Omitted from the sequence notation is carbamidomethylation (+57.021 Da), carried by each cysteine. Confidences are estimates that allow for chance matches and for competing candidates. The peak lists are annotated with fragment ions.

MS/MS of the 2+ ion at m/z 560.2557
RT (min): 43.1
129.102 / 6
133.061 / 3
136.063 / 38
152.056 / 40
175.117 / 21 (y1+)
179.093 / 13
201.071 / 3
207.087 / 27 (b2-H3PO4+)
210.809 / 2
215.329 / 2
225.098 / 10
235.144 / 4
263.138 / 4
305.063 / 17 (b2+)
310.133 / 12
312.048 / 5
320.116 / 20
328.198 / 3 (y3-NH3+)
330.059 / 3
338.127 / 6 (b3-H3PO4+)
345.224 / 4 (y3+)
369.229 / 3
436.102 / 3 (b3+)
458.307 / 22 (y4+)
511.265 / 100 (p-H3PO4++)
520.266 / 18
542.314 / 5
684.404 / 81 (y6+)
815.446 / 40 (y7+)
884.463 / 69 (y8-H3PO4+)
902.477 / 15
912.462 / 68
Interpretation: HS(ph)MPELGLR
Certainty: 0.99
PTMs: phosphorylation on S2; Formula: C44H75N14O16PS; Calculated mass: 1118.4944 Da; Mass error: +2.2 ppm; Bonds covered: 5 of 8; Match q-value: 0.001; Organism: Homo sapiens; Observed mass: 1118.497 Da; Residues whose order the peaks leave open: H1-S2, P4-E5, G7-L8

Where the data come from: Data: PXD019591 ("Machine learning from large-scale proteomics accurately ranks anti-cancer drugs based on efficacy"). The material is from Homo sapiens. Conditions of this sample: material: cancer cell line. Digestion of the proteins employed trypsin. Instrument for these spectra: Q Exactive Plus.